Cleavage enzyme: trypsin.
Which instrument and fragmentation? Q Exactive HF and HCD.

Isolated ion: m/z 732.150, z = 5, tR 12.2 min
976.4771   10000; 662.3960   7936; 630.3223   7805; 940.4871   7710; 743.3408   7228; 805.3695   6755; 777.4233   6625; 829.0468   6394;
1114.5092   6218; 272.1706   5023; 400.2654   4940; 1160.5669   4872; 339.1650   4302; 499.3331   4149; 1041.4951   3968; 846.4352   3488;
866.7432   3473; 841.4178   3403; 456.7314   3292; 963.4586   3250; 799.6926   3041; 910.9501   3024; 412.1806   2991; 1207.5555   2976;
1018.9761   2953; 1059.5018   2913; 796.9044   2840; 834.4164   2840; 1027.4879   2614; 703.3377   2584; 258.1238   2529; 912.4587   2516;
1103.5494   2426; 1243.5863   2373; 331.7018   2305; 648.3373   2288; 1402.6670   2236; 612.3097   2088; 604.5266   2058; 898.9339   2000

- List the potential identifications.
  EVQKYPNAELAWC[Propionamide]QEEHKNQGYYDYVKPR (0.90)

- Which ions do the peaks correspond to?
  272.1706: y2+
400.2654: y3+
499.3331: y4+
662.3960: y5+
331.7018: y5++
777.4233: y6+
940.4871: y7+
1103.5494: y8+
1160.5669: y9+
1402.6670: y11+
834.4164: y13++
898.9339: y14++
963.4586: y15++
1027.4879: y16++
1114.5092: y17++
743.3408: y17+++
1207.5555: y18++
805.3695: y18+++
829.0468: y19+++
866.7432: y20+++
648.3373: b5+
1059.5018: b9+
1018.9761: y16-NH3++
339.1650: b3-H2O+
630.3223: b5-H2O+
841.4178: b7-H2O+
912.4587: b8-H2O+
456.7314: b8-H2O++
1041.4951: b9-H2O+
258.1238: internal-AW
412.1806: internal-PNAE

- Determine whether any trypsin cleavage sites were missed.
  2: after K4 and K18.

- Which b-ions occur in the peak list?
  b5 and b9.

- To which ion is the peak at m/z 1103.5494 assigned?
  The peak at m/z 1103.5494 is y8+: the last 8 residues (YYDYVKPR), charge 1+.

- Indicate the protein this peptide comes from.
  2-oxoglutarate dehydrogenase complex component E1 (OGDH, Q02218), residues 944 to 972.